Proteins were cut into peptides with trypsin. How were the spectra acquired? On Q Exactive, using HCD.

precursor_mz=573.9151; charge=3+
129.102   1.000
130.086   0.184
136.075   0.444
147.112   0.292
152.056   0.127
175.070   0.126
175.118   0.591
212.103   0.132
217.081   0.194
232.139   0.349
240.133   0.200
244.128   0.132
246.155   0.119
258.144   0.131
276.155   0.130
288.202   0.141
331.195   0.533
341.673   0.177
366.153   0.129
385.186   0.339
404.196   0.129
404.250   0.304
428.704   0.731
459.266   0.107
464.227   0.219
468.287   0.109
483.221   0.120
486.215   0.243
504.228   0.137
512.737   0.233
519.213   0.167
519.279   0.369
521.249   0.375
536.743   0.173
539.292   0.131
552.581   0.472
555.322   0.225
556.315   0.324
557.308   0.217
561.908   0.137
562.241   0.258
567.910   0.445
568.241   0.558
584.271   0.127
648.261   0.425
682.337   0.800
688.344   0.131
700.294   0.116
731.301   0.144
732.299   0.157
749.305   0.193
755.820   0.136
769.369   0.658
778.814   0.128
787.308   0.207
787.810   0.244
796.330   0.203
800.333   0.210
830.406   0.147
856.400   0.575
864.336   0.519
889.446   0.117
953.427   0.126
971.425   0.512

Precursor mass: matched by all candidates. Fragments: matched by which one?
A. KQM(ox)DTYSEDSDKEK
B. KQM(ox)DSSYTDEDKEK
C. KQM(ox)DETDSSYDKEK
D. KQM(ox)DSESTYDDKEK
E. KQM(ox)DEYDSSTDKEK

KQM(ox)DETDSSYDKEK, candidate C.

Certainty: firm, 99%
Annotated peaks: 129.102 (y1-H2O) | 682.337 (y5) | 428.704 (y7(2+)) | 769.369 (y6) | 856.400 (y7) | 568.241 (precursor-NH3(3+)) | 864.336 (b7) | 971.425 (y8) | 552.581 (precursor-CH4SO(3+)) | 567.910 (precursor-H2O(3+)) | 136.075 (imm(Y)) | 648.261 (b5) | 519.279 (y4) | 385.186 (y6(2+)) | 404.250 (y3) | 147.112 (y1) | 787.810 (y13-NH3(2+)) | 486.215 (y8(2+)) | 800.333 (b7-CH4SO) | 787.308 (b13(2+)) | 796.330 (y13(2+)) | 240.133 (b2-NH3) | 217.081 (internal TD) | 749.305 (b6) | 130.086 (y1-NH3) | 341.673 (y5(2+)) | 536.743 (y9(2+)) | 519.213 (b4) | 732.299 (y12(2+)) | 731.301 (b6-H2O) | 244.128 (internal DK) | 258.144 (y2-H2O) | 276.155 (y2) | 366.153 (b6-H2O(2+)) | 404.196 (b3) | 778.814 (b13-NH3(2+)) | 953.427 (y8-H2O) | 175.070 (internal SS) | 700.294 (y12-CH4SO(2+))